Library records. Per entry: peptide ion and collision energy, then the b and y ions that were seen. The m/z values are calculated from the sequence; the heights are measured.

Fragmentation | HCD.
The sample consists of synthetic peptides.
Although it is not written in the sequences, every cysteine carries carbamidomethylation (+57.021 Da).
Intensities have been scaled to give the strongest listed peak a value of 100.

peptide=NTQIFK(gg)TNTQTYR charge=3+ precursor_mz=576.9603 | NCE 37
175.119	35	y1
216.098	26	b2
338.182	16	y2
344.156	12	b3
439.230	46	y3
567.289	35	y4
636.820	8	y9++
668.336	59	y5
782.379	52	y6
883.427	100	y7
1125.565	22	y8
1272.633	17	y9

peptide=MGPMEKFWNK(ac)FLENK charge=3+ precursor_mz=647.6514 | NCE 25
147.113	3	y1
189.069	7	b2
261.156	9	y2
286.122	5	b3
390.198	3	y3
503.282	7	y4
646.302	7	b10++
650.351	14	y5
698.375	7	y10++
719.836	2	b11++
762.896	16	y11++
820.456	7	y6
828.416	19	y12++
876.943	43	y13++
905.453	100	y14++
934.499	7	y7
1007.448	3	b8

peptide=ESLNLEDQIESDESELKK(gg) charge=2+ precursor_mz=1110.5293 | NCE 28
217.082	6	b2
261.156	37	y1
330.166	9	b3
389.251	50	y2
444.209	23	b4
502.335	29	y3
557.293	22	b5
631.377	11	y4
686.336	14	b6
718.409	26	y5
801.362	14	b7
832.386	5	y13++
847.452	24	y6
888.929	7	y14++
929.421	19	b8
945.950	28	y15++
962.479	20	y7
1002.492	12	y16++
1042.505	19	b9
1046.008	4	y17++
1049.511	61	y8
1171.548	6	b10
1178.554	100	y9
1291.638	46	y10
1373.607	4	b12
1419.696	22	y11
1534.723	52	y12
1663.766	39	y13
1776.850	13	y14
1890.893	3	y15

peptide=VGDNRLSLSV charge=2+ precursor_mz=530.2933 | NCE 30
118.086	29	y1
157.097	10	b2
205.118	100	y2
272.124	4	b3
318.202	6	y3
371.696	9	b7++
405.234	8	y4
428.238	6	b8++
471.754	17	b9++
480.759	1	y9++
542.268	9	b5
655.352	12	b6
742.384	37	b7
788.462	9	y7
855.468	82	b8
903.489	16	y8
942.500	34	b9
960.511	46	y9

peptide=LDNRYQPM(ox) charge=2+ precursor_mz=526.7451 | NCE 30
166.053	10	y1
229.118	4	b2
263.106	100	y2
395.696	4	b6++
444.222	2	b7++
499.262	5	b4
662.326	6	b5
790.384	68	b6
824.372	6	y6
939.399	6	y7

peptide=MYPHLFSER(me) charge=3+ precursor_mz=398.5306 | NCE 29
189.135	17	y1
295.111	4	b2
318.177	3	y2
401.714	98	y6++
405.209	28	y3
450.240	37	y7++
529.223	1	b4
531.772	4	y8++
552.278	80	y4
665.362	100	y5
802.421	25	y6
899.473	1	y7

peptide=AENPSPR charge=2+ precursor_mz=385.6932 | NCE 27
175.119	10	y1
201.087	44	b2
228.632	18	y4++
272.172	7	y2
285.653	8	y5++
315.130	6	b3
359.204	7	y3
456.257	100	y4
570.299	74	y5
699.342	4	y6

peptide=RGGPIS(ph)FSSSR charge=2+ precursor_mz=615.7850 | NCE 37
175.119	100	y1
214.130	18	b2
262.151	21	y2
271.151	24	b3
349.183	25	y3
368.204	6	b4
436.215	22	y4
481.288	32	b5
583.283	58	y5

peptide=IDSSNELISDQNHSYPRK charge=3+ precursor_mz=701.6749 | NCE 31
147.113	33	y1
229.118	100	b2
316.150	17	b3
400.267	50	y3
515.265	17	y8++
563.330	33	y4
572.778	17	y9++
616.294	67	y10++
646.268	17	b6
650.362	50	y5
672.836	83	y11++
729.378	67	y12++
787.421	33	y6
793.900	17	y13++
850.921	17	y14++
894.437	17	y15++
901.464	17	y7
937.953	33	y16++
995.467	33	y17++
1029.522	33	y8
1231.581	83	y10
1344.666	33	y11

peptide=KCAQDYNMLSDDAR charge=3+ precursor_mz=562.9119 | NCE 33
175.119	6	y1
246.156	44	y2
289.133	2	b2
302.131	2	b5++
360.170	2	b3
361.183	14	y3
440.685	2	b7++
476.210	9	y4
488.229	2	b4
506.205	4	b8++
563.242	100	y5
603.255	18	b5
676.326	36	y6
766.319	8	b6
807.367	11	y7
880.362	24	b7
921.409	5	y8
1011.402	10	b8

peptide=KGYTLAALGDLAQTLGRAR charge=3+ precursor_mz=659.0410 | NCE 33
175.119	14	y1
186.124	11	b2
246.156	3	y2
337.209	2	y6++
349.187	16	b3
401.238	3	y7++
436.757	3	y8++
450.235	6	b4
459.279	2	y4
493.299	70	y9++
495.766	2	b10++
550.812	4	y10++
552.308	1	b11++
563.319	10	b5
572.363	2	y5
579.323	26	y11++
634.356	7	b6
635.865	28	y12++
671.383	54	y13++
673.410	3	y6
705.393	7	b7
706.902	100	y14++
763.444	56	y15++
801.469	3	y7
813.968	60	y16++
818.477	4	b8
872.506	2	y8
895.500	30	y17++
901.002	1	b18++
924.010	92	y18++
985.590	3	y9
990.525	9	b10
1103.609	2	b11
1157.639	2	y11
1174.647	1	b12

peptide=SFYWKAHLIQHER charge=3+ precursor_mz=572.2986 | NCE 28
175.119	8	y1
235.108	24	b2
304.162	3	y2
341.685	3	y5++
398.171	8	b3
398.227	5	y6++
441.220	8	y3
460.724	8	b7++
466.757	5	y7++
502.275	8	y8++
517.266	5	b8++
566.323	32	y9++
569.279	21	y4
659.362	45	y10++
682.363	16	y5
740.894	100	y11++
795.447	8	y6
814.428	3	y12++
920.441	5	b7
932.506	8	y7
1003.543	8	y8

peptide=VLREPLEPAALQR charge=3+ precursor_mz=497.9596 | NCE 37
175.119	17	y1
213.160	3	b2
249.655	3	b4++
298.182	14	b5++
303.178	8	y2
328.198	30	y6++
354.724	2	b6++
369.261	11	b3
416.262	14	y3
487.299	49	y4
498.303	27	b4
558.336	60	y5
595.356	23	b5
640.359	3	y11++
655.389	100	y6
696.902	3	y12++
708.440	36	b6
784.431	6	y7
837.483	37	b7